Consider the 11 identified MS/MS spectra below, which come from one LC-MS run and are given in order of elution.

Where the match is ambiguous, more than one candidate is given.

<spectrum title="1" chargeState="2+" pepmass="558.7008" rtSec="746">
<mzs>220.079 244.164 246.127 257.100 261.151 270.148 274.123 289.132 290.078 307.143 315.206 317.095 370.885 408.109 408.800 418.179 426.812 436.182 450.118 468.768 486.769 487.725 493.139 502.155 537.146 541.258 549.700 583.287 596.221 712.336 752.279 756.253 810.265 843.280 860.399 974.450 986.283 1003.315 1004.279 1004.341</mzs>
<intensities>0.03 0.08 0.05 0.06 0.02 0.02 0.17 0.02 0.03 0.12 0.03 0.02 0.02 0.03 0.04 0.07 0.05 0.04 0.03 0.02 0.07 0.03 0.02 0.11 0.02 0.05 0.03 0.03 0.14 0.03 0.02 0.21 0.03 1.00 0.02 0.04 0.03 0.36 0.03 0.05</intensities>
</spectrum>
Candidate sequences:
  EC[Carbamidomethyl]C[Carbamidomethyl]NVM[Oxidation]C[Carbamidomethyl]K	high, 90%
Calculated monoisotopic mass: 1115.3868 Da
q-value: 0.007
Precursor neutral mass: 1115.387 Da
Residues whose order the peaks leave open: E1-C2, N4-M6, C7-K8
What each peak is: 307.143 -> y2 | 450.118 -> b3 | 549.700 -> precursor-H2O(2+) | 290.078 -> b2 | 810.265 -> b6 | 289.132 -> y2-H2O

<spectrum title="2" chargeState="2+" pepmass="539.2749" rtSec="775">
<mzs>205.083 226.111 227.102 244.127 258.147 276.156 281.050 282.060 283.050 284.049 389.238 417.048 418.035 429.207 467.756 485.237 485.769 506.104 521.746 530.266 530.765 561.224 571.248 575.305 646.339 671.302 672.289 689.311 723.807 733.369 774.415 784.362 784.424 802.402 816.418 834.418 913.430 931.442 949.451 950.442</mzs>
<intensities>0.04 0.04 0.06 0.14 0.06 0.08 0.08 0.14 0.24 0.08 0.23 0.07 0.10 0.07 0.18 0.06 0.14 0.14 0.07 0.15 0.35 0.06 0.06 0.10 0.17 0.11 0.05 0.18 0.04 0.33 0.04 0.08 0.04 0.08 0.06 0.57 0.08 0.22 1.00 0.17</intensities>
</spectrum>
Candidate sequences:
  KDTSAGELEK	very high, 99%
Calculated monoisotopic mass: 1076.5350 Da
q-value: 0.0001
Precursor neutral mass: 1076.535 Da
Residues whose order the peaks leave open: G6-E7
What each peak is: 949.451 -> y9 | 834.418 -> y8 | 530.765 -> precursor-NH3(2+) | 733.369 -> y7 | 389.238 -> y3 | 931.442 -> b9 | 689.311 -> b7 | 646.339 -> y6 | 530.266 -> precursor-H2O(2+) | 244.127 -> b2 | 671.302 -> b7-H2O | 575.305 -> y5 | 276.156 -> y2 | 913.430 -> b9-H2O | 802.402 -> b8 | 816.418 -> y8-H2O | 485.237 -> b5-H2O | 227.102 -> b2-NH3 | 258.147 -> y2-H2O | 672.289 -> b7-NH3

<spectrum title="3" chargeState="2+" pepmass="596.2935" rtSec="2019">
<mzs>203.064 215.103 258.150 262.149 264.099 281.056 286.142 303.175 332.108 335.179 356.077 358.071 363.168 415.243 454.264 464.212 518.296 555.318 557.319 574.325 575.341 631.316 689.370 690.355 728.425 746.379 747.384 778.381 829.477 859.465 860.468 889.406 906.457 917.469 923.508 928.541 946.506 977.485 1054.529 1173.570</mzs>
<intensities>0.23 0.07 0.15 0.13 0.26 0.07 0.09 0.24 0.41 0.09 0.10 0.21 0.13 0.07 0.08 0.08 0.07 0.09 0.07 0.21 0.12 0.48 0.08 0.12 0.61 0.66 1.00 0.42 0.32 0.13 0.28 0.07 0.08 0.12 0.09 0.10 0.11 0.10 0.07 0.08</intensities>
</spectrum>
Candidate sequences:
  VDAQFGGVDQR	very high, 99%
Calculated monoisotopic mass: 1190.5680 Da
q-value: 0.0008
Precursor neutral mass: 1190.572 Da
Residues whose order the peaks leave open: V1-D2, G6-D9, Q10-R11
What each peak is: 631.316 -> y6 | 778.381 -> y7 | 303.175 -> y2 | 258.150 -> a3 | 977.485 -> y9 | 286.142 -> b3 | 906.457 -> y8 | 215.103 -> b2 | 889.406 -> b9

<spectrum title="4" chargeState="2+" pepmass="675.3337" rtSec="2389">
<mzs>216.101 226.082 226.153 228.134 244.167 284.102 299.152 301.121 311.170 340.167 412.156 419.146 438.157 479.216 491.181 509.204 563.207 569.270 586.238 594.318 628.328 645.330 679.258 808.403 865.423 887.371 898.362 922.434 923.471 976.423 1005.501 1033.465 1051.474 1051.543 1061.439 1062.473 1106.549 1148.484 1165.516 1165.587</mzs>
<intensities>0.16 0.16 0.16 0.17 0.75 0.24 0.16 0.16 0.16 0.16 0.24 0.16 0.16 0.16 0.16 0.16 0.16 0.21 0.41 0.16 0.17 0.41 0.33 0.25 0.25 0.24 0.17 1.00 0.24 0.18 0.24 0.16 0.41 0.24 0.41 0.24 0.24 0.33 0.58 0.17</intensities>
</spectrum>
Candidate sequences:
  ALNEGGYQC[Carbamidomethyl]LPK	very high, 99%
Calculated monoisotopic mass: 1348.6445 Da
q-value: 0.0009
Precursor neutral mass: 1348.653 Da
Residues whose order the peaks leave open: A1-L2, Q8-K12
What each peak is: 922.434 -> y8 | 1165.516 -> y10 | 645.330 -> y5 | 1051.474 -> y9 | 1148.484 -> y10-NH3 | 865.423 -> y7 | 808.403 -> y6 | 1033.465 -> y9-H2O | 226.153 -> y2-H2O

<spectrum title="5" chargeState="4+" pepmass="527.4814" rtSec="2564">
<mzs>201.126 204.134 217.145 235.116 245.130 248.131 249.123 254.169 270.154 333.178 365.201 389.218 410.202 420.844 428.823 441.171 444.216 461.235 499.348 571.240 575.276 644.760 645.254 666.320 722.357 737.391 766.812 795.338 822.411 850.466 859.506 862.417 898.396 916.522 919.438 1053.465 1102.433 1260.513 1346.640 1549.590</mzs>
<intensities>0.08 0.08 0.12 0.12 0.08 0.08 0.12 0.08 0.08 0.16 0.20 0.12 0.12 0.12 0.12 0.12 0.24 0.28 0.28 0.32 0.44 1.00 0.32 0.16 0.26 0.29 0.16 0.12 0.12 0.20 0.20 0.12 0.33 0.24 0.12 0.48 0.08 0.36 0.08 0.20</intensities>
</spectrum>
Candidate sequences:
  WC[Carbamidomethyl]EEHREGGFPFNQGEK	high, 90%
Calculated monoisotopic mass: 2105.9014 Da
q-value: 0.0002
Precursor neutral mass: 2105.896 Da
Residues whose order the peaks leave open: W1-F10, P11-F12, G15-K17
What each peak is: 644.760 -> b10(2+) | 575.276 -> y5 | 461.235 -> y4 | 333.178 -> y3 | 766.812 -> b12(2+) | 410.202 -> y7(2+) | 441.171 -> b6-NH3(2+)

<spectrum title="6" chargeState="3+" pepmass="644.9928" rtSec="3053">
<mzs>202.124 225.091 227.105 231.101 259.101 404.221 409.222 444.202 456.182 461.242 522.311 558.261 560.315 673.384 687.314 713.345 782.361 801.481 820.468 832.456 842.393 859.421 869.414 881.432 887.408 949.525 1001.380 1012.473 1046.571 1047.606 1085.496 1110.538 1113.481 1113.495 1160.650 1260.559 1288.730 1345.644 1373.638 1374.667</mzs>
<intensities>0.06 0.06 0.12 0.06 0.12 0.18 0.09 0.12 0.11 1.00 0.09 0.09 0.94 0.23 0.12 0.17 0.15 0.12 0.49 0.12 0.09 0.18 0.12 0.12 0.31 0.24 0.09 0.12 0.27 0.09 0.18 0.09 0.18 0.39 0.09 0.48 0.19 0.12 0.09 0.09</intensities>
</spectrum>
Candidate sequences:
  RPGELC[Carbamidomethyl]SSPEFIVGGATR	high, 90%
Calculated monoisotopic mass: 1931.9523 Da
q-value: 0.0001
Precursor neutral mass: 1931.957 Da
Residues whose order the peaks leave open: R1-C6, G15-R18
What each peak is: 461.242 -> y5 | 560.315 -> y6 | 820.468 -> y8 | 1260.559 -> b11 | 1113.495 -> b10 | 887.408 -> b8 | 1046.571 -> y10 | 949.525 -> y9 | 404.221 -> y4 | 1085.496 -> a10 | 713.345 -> b6 | 782.361 -> b7-H2O | 444.202 -> b8(2+) | 1373.638 -> b12

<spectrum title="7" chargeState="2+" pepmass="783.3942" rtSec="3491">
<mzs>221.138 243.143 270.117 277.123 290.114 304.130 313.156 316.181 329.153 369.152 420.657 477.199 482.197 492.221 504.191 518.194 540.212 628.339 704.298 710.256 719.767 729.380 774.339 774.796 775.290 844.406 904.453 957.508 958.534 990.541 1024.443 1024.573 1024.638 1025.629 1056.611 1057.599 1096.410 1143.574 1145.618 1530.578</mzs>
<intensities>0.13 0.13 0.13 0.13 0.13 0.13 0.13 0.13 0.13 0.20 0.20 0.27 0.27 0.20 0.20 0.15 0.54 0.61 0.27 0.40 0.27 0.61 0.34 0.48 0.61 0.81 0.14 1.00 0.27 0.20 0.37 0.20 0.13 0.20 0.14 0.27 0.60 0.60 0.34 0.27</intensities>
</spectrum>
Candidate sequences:
  SSFTSVIDTPENLR	high, 90%
Calculated monoisotopic mass: 1564.7733 Da
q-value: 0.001
Precursor neutral mass: 1564.774 Da
Residues whose order the peaks leave open: S1-V6, P10-R14
What each peak is: 957.508 -> y8 | 844.406 -> y7 | 628.339 -> y5 | 729.380 -> y6 | 304.130 -> b3-H2O

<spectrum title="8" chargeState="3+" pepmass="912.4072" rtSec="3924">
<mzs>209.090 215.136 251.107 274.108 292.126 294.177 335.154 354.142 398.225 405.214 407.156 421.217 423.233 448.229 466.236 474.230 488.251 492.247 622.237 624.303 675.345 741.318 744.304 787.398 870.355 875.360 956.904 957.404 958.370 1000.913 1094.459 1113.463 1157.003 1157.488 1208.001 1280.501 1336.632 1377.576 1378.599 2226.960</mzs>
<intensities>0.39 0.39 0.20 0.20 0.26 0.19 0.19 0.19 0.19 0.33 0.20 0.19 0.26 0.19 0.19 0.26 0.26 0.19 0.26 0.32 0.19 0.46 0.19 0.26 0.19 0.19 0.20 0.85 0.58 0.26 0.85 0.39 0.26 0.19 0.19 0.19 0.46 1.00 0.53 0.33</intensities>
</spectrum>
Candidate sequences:
  [Gln->pyro-Glu]-QPITSGGISYQDQPWHSEC[Carbamidomethyl]FVC[Carbamidomethyl]R	high, 90%
Calculated monoisotopic mass: 2734.1904 Da
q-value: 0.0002
Precursor neutral mass: 2734.200 Da
Residues whose order the peaks leave open: Q1-P2, I3-T4, I8-Q13, P14-W15, C19-V21, C22-R23
What each peak is: 1377.576 -> y10 | 957.404 -> y7 | 1094.459 -> y8 | 741.318 -> y5 | 209.090 -> b2 | 1113.463 -> y18(2+) | 405.214 -> b4-H2O | 624.303 -> b7 | 1157.003 -> y19(2+) | 407.156 -> YQD internal | 870.355 -> y6 | 294.177 -> a3 | 335.154 -> y2 | 354.142 -> HSE internal | 492.247 -> b5-H2O

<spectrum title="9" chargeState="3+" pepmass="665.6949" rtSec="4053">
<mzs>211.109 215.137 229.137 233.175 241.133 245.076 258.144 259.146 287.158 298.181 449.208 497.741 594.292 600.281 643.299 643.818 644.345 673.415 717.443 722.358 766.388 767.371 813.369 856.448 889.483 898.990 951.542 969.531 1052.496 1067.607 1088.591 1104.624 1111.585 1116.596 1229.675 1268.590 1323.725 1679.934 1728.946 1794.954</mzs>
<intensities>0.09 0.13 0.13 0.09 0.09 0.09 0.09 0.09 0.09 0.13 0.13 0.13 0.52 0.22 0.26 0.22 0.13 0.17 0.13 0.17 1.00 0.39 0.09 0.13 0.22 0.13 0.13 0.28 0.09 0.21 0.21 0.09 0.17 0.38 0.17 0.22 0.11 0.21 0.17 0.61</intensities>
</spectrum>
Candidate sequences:
  SLDVTRPVTFITASNFAR	high, 90%
Calculated monoisotopic mass: 1994.0585 Da
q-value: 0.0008
Precursor neutral mass: 1994.063 Da
Residues whose order the peaks leave open: S1-L2, V4-R6, P7-T9, T12-A13, S14-R18
What each peak is: 766.388 -> y7 | 1794.954 -> y16 | 594.292 -> y5 | 1116.596 -> b10 | 969.531 -> b9 | 889.483 -> y16-NH3(2+) | 1679.934 -> y15 | 1229.675 -> b11 | 215.137 -> IT internal | 951.542 -> b9-H2O | 1323.725 -> y12

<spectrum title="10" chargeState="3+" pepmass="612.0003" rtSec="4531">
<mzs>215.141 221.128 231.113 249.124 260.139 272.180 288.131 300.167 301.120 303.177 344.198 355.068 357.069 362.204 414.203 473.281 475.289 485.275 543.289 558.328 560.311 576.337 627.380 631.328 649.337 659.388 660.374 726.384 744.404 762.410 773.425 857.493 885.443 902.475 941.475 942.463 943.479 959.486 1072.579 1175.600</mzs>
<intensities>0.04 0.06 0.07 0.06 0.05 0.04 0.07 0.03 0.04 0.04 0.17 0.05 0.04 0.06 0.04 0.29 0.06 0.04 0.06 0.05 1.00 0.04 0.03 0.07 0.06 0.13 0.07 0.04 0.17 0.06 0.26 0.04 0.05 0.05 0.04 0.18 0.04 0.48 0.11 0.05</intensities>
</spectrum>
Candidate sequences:
  FTLITWIGENVSGLQR	very high, 99%
Calculated monoisotopic mass: 1832.9785 Da
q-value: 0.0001
Precursor neutral mass: 1832.979 Da
Residues whose order the peaks leave open: F1-T2, G13-L14, Q15-R16
What each peak is: 560.311 -> y5 | 959.486 -> y9 | 473.281 -> y4 | 773.425 -> y7 | 942.463 -> y9-NH3 | 744.404 -> b6-H2O | 344.198 -> b3-H2O | 659.388 -> y6 | 1072.579 -> y10 | 288.131 -> TW internal | 231.113 -> b2-H2O | 362.204 -> b3 | 249.124 -> b2 | 475.289 -> b4 | 762.410 -> b6 | 221.128 -> a2 | 543.289 -> y5-NH3 | 558.328 -> b5-H2O | 885.443 -> y8-NH3 | 902.475 -> y8 | 260.139 -> TW-CO internal | 1175.600 -> b10 | 576.337 -> b5 | 857.493 -> b7-H2O | 303.177 -> y2 | 941.475 -> y9-H2O | 300.167 -> WI internal

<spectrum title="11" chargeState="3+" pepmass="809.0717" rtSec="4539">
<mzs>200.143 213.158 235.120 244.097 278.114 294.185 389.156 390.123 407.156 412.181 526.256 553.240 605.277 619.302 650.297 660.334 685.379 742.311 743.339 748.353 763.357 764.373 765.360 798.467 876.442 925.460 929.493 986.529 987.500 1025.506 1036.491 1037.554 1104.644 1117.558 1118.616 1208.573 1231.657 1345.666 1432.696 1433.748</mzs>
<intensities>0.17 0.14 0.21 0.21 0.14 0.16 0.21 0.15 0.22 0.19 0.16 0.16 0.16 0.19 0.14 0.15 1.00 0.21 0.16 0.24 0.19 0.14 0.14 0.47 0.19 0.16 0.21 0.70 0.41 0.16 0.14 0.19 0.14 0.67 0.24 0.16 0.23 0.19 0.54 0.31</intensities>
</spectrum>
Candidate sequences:
  VIENYFQVSDLMGMLPHLYR	high, 90%
Calculated monoisotopic mass: 2424.1970 Da
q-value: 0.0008
Precursor neutral mass: 2424.193 Da
Residues whose order the peaks leave open: V1-I2, E3-Y5, F6-V8, D10-L11, P16-R20
What each peak is: 685.379 -> y5 | 986.529 -> y8 | 1117.558 -> y9 | 1432.696 -> y12 | 798.467 -> y6 | 748.353 -> b6-H2O | 407.156 -> ENY internal | 929.493 -> y7 | 1345.666 -> y11 | 619.302 -> b5 | 553.240 -> NYFQ internal | 278.114 -> NY internal | 213.158 -> b2

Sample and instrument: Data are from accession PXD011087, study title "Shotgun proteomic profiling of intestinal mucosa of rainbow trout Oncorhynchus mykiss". organism=Oncorhynchus mykiss. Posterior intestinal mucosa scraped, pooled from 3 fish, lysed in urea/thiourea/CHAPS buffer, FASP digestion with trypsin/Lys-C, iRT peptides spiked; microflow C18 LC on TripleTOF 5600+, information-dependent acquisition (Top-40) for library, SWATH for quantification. Experimental condition: material: posterior intestinal mucosa; treatment: mock exposure (sterile tryptic soya broth); time: 3 days post exposure; extract: FASP tryptic digest. Peptides were produced with trypsin as the protease. For these measurements the instrument was TripleTOF 5600.